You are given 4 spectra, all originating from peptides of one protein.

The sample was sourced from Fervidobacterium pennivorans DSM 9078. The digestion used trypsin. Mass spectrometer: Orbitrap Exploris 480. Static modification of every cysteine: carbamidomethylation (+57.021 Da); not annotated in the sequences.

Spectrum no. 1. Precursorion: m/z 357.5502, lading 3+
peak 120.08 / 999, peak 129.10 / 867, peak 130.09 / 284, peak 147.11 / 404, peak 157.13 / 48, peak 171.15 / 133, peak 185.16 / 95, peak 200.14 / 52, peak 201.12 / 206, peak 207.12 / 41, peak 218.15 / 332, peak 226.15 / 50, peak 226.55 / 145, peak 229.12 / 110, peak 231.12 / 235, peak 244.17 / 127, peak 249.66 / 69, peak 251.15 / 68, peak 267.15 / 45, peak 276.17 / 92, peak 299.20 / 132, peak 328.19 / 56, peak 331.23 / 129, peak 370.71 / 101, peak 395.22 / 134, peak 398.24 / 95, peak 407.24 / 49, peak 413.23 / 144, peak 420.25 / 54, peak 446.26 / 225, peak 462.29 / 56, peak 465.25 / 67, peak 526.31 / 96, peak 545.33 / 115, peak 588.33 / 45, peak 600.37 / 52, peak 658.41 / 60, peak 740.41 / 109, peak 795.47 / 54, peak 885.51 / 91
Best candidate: FKHLVDIAK, probability 0.99
Peaks accounted for: 120.08 is Imm-F; 129.10 is y1-H2O+; 147.11 is y1+; 218.15 is y2+; 130.09 is y1-NH3+; 446.26 is y4+; 201.12 is y2-NH3+; 413.23 is b3+; 395.22 is b3-H2O+; 331.23 is y3+; 545.33 is y5+; 229.12 is internal-DI; 740.41 is b6+; 370.71 is b6++; 526.31 is b4+; 398.24 is y7++; 276.17 is b2+; 251.15 is internal-HL; 465.25 is internal-HLVD; 658.41 is y6+; 328.19 is internal-LVD; 462.29 is y8++; 795.47 is y7+; 200.14 is y2-H2O+; 207.12 is b3++

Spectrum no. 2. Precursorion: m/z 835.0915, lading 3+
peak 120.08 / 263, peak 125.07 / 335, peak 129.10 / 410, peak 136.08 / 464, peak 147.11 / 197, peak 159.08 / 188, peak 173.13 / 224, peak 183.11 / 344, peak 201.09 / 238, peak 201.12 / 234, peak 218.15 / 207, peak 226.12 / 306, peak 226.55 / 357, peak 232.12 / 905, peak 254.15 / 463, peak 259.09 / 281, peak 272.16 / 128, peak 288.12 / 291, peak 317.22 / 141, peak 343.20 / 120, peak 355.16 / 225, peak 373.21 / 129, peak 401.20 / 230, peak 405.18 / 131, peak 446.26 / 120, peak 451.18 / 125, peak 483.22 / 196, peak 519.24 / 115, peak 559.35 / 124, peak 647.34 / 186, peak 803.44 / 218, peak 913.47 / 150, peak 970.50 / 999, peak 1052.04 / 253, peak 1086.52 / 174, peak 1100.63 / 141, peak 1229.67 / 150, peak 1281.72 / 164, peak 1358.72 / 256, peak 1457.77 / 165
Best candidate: LSAEYPQEQVEEAENKVLEVAK, probability 0.99
Peaks accounted for: 970.50 is y17++; 136.08 is Imm-Y; 254.15 is b3-H2O+; 129.10 is y1-H2O+; 183.11 is b2-H2O+; 226.12 is internal-PQ; 288.12 is internal-SAE; 259.09 is internal-EE; 1358.72 is y12+; 1052.04 is y18++; 201.09 is internal-AE; 201.12 is b2+; 401.20 is b4+; 355.16 is internal-PQE; 173.13 is a2+; 218.15 is y2+; 147.11 is y1+; 483.22 is internal-PQEQ; 159.08 is internal-SA; 1457.77 is y13+; 1229.67 is y11+; 317.22 is y3+; 1100.63 is y10+; 373.21 is a4+; 272.16 is b3+; 451.18 is internal-SAEY; 559.35 is y5+; 446.26 is y4+

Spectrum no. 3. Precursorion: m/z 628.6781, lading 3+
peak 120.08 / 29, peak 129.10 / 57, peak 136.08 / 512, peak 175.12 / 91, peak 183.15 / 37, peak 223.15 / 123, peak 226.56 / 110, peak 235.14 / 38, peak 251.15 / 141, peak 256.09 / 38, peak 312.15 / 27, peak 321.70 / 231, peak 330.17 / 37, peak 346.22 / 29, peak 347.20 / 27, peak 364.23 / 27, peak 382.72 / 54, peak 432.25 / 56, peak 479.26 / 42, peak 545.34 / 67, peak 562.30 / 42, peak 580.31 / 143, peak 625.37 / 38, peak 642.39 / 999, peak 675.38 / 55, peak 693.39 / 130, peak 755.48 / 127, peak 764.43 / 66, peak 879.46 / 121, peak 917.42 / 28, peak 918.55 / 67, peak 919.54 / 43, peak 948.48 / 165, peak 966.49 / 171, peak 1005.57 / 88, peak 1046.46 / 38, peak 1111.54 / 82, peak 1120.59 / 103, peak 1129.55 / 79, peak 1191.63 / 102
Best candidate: HLLDTIADSYIPLKER, probability 0.99
Peaks accounted for: 642.39 is y5+; 136.08 is Imm-Y; 321.70 is y5++; 966.49 is b9+; 948.48 is b9-H2O+; 580.31 is b5+; 251.15 is b2+; 693.39 is b6+; 755.48 is y6+; 223.15 is a2+; 879.46 is b8+; 1120.59 is y9+; 1191.63 is y10+; 175.12 is y1+; 1005.57 is y8+; 1111.54 is b10-H2O+; 1129.55 is b10+; 545.34 is y4+; 764.43 is b7+; 432.25 is y3+; 675.38 is b6-H2O+; 382.72 is b7++; 479.26 is b4+; 562.30 is b5-H2O+; 625.37 is y5-NH3+; 330.17 is internal-LDT; 346.22 is b3-H2O+; 312.15 is internal-LDT-H2O; 347.20 is b6++; 364.23 is b3+

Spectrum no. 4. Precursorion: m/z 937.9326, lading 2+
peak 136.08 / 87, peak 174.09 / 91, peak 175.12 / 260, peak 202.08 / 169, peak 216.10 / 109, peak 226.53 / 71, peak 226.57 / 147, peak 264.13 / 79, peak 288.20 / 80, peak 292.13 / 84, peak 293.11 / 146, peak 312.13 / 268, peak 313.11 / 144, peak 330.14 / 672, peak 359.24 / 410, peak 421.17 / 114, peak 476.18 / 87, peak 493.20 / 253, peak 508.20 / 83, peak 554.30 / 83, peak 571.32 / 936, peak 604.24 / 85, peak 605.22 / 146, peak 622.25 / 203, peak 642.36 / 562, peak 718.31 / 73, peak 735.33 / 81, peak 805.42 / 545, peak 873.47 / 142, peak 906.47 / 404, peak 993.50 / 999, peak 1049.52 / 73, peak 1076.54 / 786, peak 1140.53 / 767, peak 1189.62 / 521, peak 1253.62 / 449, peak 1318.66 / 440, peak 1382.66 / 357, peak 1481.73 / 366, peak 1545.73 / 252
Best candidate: NSQYEIM(+15.99)STYAPDALR, probability 0.99
Peaks accounted for: 993.50 is y9+; 571.32 is y5+; 1076.54 is y10-CH4SO+; 1140.53 is y10+; 330.14 is b3+; 642.36 is y6+; 805.42 is y7+; 1189.62 is y11-CH4SO+; 1253.62 is y11+; 1318.66 is y12-CH4SO+; 359.24 is y3+; 906.47 is y8+; 1481.73 is y13-CH4SO+; 1382.66 is y12+; 312.13 is b3-H2O+; 175.12 is y1+; 493.20 is b4+; 1545.73 is y13+; 622.25 is b5+; 202.08 is b2+; 293.11 is internal-YE; 605.22 is b5-NH3+; 313.11 is b3-NH3+; 421.17 is internal-QYE; 216.10 is internal-SQ; 174.09 is a2+; 476.18 is b4-NH3+; 136.08 is Imm-Y; 604.24 is b5-H2O+; 292.13 is internal-QY; 554.30 is y5-NH3+; 508.20 is internal-SQYE; 735.33 is b6+; 288.20 is y2+; 264.13 is internal-QY-CO; 718.31 is b6-NH3+

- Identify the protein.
  ABC-type dipeptide/oligopeptide/nickel transport system, permease component (Ferpe_1460, H9UDD6).

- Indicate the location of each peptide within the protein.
  NSQYEIMSTYAPDALR (125-140), HLLDTIADSYIPLKER (141-156), LSAEYPQEQVEEAENKVLEVAK (244-265), FKHLVDIAK (329-337).

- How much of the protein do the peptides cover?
  Coverage by residue: 63 of 828 (8%).